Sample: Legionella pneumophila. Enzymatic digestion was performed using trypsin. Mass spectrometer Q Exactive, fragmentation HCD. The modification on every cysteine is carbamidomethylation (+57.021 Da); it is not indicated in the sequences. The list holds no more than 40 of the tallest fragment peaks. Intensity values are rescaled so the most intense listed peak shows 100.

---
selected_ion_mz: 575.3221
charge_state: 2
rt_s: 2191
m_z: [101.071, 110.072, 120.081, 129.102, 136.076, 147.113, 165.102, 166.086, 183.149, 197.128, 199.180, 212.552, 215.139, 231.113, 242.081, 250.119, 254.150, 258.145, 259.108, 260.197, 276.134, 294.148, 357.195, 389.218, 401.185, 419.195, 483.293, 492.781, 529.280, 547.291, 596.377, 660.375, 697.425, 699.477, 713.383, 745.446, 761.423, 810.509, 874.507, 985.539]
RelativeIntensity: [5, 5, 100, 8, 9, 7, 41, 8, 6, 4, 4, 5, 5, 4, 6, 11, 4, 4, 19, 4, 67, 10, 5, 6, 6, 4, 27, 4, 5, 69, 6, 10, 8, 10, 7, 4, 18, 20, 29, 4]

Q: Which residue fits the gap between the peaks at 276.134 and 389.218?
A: The gap is 113.084, which matches leucine or isoleucine (L/I), residue mass 113.084.

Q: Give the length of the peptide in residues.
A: Residue count: 10.

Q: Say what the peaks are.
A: 101.07: Q immonium, 120.08: F immonium, 129.10: y1-H2O, 147.11: y1, 197.13: int(LT-H2O), 215.14: int(LT), 254.15: int(PGV), 259.11: b2-NH3, 276.13: b2, 294.15: y2, 389.22: b3, 401.19: int(PGVM[+15.9949]), 483.29: y5-CH4SO, 492.78: y9-H2O++, 547.29: y5, 596.38: y6-CH4SO, 660.38: y6, 697.43: y7-CH4SO, 761.42: y7, 810.51: y8-CH4SO, 874.51: y8, 985.54: y9-NH3

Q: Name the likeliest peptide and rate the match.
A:
- FQLTLPGVM[+15.9949]K [firm, 99%]

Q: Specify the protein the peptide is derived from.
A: Zinc metalloproteinase (P21347), residues 42 to 51; number of other genes with the same peptide: 4.